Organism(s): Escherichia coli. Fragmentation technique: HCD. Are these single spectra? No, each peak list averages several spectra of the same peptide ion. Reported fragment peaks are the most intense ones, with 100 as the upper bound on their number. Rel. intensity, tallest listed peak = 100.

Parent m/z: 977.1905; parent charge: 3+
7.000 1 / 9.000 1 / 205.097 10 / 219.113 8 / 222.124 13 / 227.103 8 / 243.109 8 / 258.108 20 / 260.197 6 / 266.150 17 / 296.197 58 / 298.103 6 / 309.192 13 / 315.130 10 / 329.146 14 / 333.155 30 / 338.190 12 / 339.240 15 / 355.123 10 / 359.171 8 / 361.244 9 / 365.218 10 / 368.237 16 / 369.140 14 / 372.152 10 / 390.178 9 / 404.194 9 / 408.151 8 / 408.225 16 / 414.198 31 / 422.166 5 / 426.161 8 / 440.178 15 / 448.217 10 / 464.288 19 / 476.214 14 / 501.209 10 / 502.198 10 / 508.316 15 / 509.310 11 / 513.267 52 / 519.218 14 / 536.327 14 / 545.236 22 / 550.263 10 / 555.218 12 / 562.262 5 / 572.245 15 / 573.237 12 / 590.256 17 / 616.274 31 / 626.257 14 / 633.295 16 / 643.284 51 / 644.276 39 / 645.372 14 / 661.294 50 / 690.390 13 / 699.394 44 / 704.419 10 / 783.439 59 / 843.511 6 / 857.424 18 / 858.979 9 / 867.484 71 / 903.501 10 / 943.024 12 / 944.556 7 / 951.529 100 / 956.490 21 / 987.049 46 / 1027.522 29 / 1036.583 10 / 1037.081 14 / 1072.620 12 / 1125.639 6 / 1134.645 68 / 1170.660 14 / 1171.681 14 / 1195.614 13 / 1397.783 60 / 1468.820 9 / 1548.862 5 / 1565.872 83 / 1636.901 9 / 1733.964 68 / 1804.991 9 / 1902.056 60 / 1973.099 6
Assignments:
  205.097 b2
  243.109 int. GQG
  258.108 int. GEA
  260.197 y2
  266.150 int. PAP
  296.197 int. PVV
  315.130 int. QGE
  329.146 int. GEAA
  333.155 b3
  361.244 y3
  372.152 int. GQGE
  390.178 b4
  464.288 int. PVVAP
  501.209 b5-H2O
  502.198 b5-NH3
  508.316 y4
  519.218 b5
  562.262 a6
  572.245 b6-H2O
  573.237 b6-NH3
  590.256 b6
  633.295 a7
  643.284 b7-H2O
  645.372 y5
  661.294 b7
  857.424 b9
  858.979 y15-H2O++
  903.501 y16++
  943.024 y17-H2O++
  956.490 b10
  1027.522 b11
  1037.081 y19++
  1170.660 y22++
  1195.614 b13
  1548.862 y13-H2O
Match: FGQGEAAPVVAPAPAPAPEVQTK[Propionamide]HFTLK (99%)
Modifications: propionamide on K23; Explained intensity: 33%; Bonds covered: 15 of 27; Species: Escherichia coli; Order not fixed by the main ion series: F1-G2, P8-V9, P14-K23, L27-K28